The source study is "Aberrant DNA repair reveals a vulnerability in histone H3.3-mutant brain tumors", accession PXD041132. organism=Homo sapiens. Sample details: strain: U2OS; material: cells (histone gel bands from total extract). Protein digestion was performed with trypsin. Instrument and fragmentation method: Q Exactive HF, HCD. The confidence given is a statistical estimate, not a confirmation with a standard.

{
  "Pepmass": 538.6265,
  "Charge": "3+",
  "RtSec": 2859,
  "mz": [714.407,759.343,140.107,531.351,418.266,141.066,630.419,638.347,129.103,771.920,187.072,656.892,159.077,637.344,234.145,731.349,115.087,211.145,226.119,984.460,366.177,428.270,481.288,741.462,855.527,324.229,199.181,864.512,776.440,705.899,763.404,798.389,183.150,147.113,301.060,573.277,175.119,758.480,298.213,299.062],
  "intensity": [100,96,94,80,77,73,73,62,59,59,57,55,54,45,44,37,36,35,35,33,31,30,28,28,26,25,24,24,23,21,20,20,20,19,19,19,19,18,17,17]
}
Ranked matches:
1. ADDGRPFPQVIK[Propionyl]SK [90%]
PTMs: propionylation on K12; Chemical formula: C72H116N20O22; Mass error: +0.2 ppm; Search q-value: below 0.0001; From protein: Fructose-bisphosphate aldolase A (ALDOA, P04075); Position in protein: 88-101; Taxon: Homo sapiens; Observed mass: 1612.858 Da; Order taken from the database: G4-F7
Ions assigned: {"147.113": "y1", "234.145": "y2", "418.266": "y3", "531.351": "y4", "630.419": "y5", "758.480": "y6", "855.527": "y7", "428.270": "y7^2", "656.892": "y11^2", "714.407": "y12^2", "771.920": "y13^2", "187.072": "b2", "759.343": "b7", "984.460": "b9", "129.103": "y1-18", "705.899": "y12-17^2", "763.404": "y13-17^2", "159.077": "a2", "731.349": "a7", "226.119": "internal PQ", "298.213": "internal IK[Propionyl]"}